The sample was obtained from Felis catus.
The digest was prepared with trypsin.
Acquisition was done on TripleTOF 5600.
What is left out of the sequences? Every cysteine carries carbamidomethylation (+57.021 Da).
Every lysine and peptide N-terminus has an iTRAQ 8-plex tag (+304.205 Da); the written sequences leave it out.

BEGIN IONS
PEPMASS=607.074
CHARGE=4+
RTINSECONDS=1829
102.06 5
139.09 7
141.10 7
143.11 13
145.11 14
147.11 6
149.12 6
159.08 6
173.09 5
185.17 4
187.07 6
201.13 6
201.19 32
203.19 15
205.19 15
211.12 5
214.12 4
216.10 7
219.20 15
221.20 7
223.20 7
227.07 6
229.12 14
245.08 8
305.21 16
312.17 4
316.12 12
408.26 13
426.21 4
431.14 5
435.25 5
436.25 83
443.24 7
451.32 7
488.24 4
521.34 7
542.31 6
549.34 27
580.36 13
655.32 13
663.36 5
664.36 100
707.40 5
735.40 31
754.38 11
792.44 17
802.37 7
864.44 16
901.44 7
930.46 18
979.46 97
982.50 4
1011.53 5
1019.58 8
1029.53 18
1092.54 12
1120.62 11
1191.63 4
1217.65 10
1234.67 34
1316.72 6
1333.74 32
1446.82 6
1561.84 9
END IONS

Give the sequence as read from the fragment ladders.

Precursor record: m/z 607.074 | charge 4+ | neutral mass 2424.267 Da.

y ions read from the C-terminal end; the starting point is water plus a proton (19.018):
y1 451.32: +432.30 = K(+304.21)
y2 580.36: +129.04 = E
y4 792.44: +212.08 = possibly D + P
y6 1019.58: +227.14 = possibly A + R, or L/I + N, or Q + V
y7 1120.62: +101.04 = T
y8 1234.67: +114.05 = N
y9 1333.74: +99.07 = V
y10 1446.82: +113.08 = L/I
y11 1561.84: +115.02 = D
From the last y ion up to MH+: 863.43 = a gap (residues unknown)

Starting from a proton (1.007), the b series reads from the N-terminus:
b1 436.25: +435.24 = M with the terminal +304.21
b2 549.34: +113.09 = L/I
b3 664.36: +115.02 = D
b4 735.40: +71.04 = A
b5 864.44: +129.04 = E
b6 979.46: +115.02 = D
b7 1092.54: +113.08 = L/I

From these steps alone: MLDAEDLVNT(227.14 Da)(212.08 Da)EK. Mass does not tell L from I, so L stands for either.

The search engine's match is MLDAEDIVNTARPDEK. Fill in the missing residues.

227.14 = AR (calculated 227.138)
212.08 = PD (calculated 212.080)
The whole peptide comes to 2424.278 Da, against 2424.267 measured.

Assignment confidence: very high
Interpreted peaks: int(VN) 214.12, tag ion 305.21, a1 408.26, b1 436.25, y1 451.32, a2 521.34, b2 549.34, y2 580.36, b3 664.36, a4 707.40, b4 735.40, y4 792.44, b5 864.44, y14-NH3²⁺ 930.46, b6 979.46, y6 1019.58, b7 1092.54, y7 1120.62, b8 1191.63, y8-NH3 1217.65, y8 1234.67, y9-NH3 1316.72, y9 1333.74, y10 1446.82, y11 1561.84